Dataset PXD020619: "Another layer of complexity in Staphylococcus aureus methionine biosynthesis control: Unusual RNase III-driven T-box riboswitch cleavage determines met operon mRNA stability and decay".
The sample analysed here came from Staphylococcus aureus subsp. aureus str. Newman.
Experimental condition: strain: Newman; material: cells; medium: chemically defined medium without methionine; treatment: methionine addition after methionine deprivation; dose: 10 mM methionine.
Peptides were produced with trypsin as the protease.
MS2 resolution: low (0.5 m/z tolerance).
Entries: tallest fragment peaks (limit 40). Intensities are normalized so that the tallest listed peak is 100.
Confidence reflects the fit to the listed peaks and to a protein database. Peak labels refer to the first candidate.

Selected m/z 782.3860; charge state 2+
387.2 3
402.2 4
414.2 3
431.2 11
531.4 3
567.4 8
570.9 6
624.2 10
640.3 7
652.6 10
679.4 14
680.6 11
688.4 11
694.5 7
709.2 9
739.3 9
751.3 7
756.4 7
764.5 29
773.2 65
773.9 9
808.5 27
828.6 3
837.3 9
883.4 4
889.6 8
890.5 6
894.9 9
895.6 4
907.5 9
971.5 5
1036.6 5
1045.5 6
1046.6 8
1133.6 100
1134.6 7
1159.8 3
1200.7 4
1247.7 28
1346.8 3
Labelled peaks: 1133.6 [y10] | 773.2 [precursor-H2O 2+] | 1247.7 [y11] | 808.5 [y7] | 679.4 [y12-H2O 2+] | 688.4 [y12 2+] | 431.2 [b4] | 907.5 [y8] | 567.4 [y10 2+] | 889.6 [y8-H2O] | 694.5 [y6] | 756.4 [b7] | 640.3 [b6-NH3] | 1036.6 [y9] | 402.2 [y4] | 1346.8 [b12] | 531.4 [y5] | 414.2 [b4-NH3]
Plausible peptides:
1. TSQNPEVNYEALAK - very strong
Error: -0.1 ppm
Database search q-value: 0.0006
From protein: Chaperone protein ClpB (clpB, Q99VB5)
Protein positions: 149-162
Protein's organism: Staphylococcus aureus
Residues whose order the peaks leave open: T1-S2, A11-L12, A13-K14